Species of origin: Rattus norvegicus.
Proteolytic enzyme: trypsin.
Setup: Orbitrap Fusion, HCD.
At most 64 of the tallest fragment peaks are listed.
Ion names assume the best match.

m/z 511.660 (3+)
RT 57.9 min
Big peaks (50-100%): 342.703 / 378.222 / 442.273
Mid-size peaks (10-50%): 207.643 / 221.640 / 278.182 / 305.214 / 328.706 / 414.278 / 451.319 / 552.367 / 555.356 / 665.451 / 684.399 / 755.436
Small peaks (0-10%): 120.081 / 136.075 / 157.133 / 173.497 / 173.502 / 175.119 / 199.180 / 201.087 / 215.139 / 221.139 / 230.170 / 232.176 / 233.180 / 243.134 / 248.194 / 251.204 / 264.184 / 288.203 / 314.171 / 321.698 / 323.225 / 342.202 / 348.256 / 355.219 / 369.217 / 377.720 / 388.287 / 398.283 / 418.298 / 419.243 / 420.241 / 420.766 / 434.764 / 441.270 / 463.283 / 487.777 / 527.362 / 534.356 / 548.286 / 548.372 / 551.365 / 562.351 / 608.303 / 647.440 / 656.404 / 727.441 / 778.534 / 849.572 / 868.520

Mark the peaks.
ion	m/z
y1+	451.319
y2+	552.367
y3+	665.451
y4+	778.534
y5+	849.572
b1+	442.273
b1++	221.640
b2+	555.356
b2++	278.182
b3+	684.399
b3++	342.703
b4+	755.436
b4++	378.222
b5+	868.520
b5++	434.764
y2-H2O+	534.356
y3-H2O+	647.440
b4-H2O++	369.217
a1+	414.278
a2+	527.362
a3+	656.404
a4+	727.441
internal EA	201.087
internal LT	215.139
internal LE	243.134
internal LEA	314.171
tag ion	305.214

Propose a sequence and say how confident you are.
  [TMTpro]-HLEAILTK[TMTpro] | 99%

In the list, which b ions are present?
b1, b2, b3, b4 and b5.

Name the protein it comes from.
HEAT repeat-containing protein 1 (Heatr1, M0R3U0), residues 378 to 385.